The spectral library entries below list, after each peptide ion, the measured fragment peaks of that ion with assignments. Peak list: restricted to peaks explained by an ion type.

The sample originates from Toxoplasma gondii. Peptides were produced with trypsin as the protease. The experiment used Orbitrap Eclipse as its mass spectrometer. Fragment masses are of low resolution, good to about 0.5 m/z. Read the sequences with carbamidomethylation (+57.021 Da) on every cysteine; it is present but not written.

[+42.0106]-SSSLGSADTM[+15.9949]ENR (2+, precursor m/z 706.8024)
996.54 100 y9, 697.77 93 precursor-H2O 2+, 286.17 87 b3-H2O, 997.59 43 y9 isotope, 399.25 38 b4-H2O, 175.18 36 y1
304.12 36 b3, 666.55 33 y5, 852.46 26 y7, 781.40 26 y6, 642.38 26 y12 2+, 199.14 24 b2-H2O
474.23 22 b5, 417.29 20 b4, 649.44 19 y5-NH3, 130.09 18 b1, 939.54 18 y8, 391.19 17 y6 2+
853.43 17 y7 isotope
Estimated probability: 0.99